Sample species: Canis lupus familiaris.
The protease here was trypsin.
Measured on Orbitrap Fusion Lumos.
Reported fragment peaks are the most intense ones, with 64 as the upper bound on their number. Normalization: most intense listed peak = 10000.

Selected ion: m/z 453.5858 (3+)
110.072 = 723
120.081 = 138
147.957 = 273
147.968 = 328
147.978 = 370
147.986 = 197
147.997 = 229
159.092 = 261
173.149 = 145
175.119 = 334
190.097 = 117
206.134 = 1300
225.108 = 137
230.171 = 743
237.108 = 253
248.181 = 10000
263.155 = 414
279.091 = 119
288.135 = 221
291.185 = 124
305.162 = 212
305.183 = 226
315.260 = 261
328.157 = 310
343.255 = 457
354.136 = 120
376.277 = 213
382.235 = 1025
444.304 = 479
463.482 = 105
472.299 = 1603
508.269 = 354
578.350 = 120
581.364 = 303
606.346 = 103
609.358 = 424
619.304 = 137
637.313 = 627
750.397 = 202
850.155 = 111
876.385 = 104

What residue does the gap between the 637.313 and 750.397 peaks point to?
A difference of 113.084 is observed; it matches leucine or isoleucine (L/I), residue mass 113.084.

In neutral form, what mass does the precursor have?
Neutral mass = 3 × (m/z − 1.00728) = 1357.736 Da.

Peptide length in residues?
It contains 8 residues.

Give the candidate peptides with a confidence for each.
[+229.1629]-IEHIEWFR (99%)

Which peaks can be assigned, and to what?
472.30  b2
230.17  cleaved tag
110.07  Imm-H
637.31  y4
444.30  a2
343.26  b1
609.36  b3
508.27  y3
175.12  y1
581.36  a3
315.26  a1
159.09  Imm-W
305.18  b3++
305.16  y2-NH3
750.40  y5
120.08  Imm-F
619.30  y4-H2O

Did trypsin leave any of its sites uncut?
None were missed.

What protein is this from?
Small ribosomal subunit protein mS31 (MRPS31, A0A8C0RZR7), residues 452 to 459.